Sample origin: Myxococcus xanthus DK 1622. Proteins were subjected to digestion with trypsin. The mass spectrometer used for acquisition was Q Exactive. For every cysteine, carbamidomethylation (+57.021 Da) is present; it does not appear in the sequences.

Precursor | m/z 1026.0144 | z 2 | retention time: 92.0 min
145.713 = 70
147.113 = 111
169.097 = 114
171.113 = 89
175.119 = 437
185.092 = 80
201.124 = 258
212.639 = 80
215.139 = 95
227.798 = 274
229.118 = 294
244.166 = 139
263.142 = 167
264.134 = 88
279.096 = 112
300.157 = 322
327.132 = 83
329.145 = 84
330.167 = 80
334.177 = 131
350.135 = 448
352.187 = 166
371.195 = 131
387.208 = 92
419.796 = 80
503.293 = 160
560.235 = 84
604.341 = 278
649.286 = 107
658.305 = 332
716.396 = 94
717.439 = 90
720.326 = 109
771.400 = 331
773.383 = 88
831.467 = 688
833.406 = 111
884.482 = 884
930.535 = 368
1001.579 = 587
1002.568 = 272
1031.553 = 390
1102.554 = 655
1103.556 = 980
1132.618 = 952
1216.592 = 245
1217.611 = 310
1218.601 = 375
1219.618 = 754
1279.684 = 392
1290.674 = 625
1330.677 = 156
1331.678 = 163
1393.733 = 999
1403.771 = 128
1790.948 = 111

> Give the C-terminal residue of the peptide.
Arginine, written R.

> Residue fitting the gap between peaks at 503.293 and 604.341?
It works out to 101.048, which fits threonine (T) (residue mass 101.048).

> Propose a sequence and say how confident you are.
DLTDNVNFMAVNLTTQVR [confident, 99%]

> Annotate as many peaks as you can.
y1: 175.119
a2: 201.124
b2: 229.118
int DNV: 329.145
b3: 330.167
y4: 503.293
y5: 604.341
b6: 658.305
y7: 831.467
y8: 930.535
y9: 1001.579
y10: 1132.618
y11: 1279.684
y12: 1393.733

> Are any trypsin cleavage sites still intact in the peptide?
No.

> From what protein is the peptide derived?
histidine kinase (MXAN_6735, Q1CXM1), residues 821 to 838.

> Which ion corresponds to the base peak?
Identity of m/z 1393.733: y12 - the last 12 residues (NFMAVNLTTQVR), charge 1+.